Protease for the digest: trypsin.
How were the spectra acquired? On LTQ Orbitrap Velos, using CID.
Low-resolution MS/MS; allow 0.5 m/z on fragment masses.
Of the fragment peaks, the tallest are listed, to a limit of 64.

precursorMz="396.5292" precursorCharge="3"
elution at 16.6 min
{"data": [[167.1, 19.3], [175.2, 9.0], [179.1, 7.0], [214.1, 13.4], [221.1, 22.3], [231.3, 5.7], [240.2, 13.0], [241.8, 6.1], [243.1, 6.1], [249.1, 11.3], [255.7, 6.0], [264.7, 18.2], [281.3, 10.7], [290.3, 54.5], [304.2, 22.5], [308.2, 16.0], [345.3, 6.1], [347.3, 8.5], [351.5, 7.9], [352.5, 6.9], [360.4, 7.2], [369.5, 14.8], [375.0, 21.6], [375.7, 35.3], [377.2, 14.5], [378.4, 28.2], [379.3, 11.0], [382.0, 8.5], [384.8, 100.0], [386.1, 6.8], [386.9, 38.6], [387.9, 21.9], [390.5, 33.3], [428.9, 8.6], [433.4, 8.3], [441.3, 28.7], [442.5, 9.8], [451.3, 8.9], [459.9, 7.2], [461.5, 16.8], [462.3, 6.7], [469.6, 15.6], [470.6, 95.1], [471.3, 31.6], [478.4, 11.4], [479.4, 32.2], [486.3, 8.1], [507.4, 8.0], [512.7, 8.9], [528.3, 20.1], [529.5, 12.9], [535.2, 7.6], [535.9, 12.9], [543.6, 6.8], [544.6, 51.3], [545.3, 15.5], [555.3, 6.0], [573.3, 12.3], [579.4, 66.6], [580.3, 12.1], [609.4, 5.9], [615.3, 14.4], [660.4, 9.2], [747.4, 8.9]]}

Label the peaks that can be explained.
y1 175.2 | y2 304.2 | y5 2+ 308.2 | precursor-H2O 3+ 390.5 | y3 441.3 | y3 iso1 442.5 | y8 2+ 459.9 | b4 486.3 | b9 2+ 507.4 | y4 528.3 | b5-H2O 555.3 | b5 573.3 | y5 615.3 | b6 660.4 | b7 747.4

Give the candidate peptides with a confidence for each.
IRDTSSSHER (almost certain, 99%)

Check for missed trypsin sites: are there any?
1, C-terminal to R2.

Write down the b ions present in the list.
b4, b5, b6, b7 and b9.

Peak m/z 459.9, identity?
Peak at m/z 459.9, assigned y8 2+: the last 8 residues (DTSSSHER), charge 2+.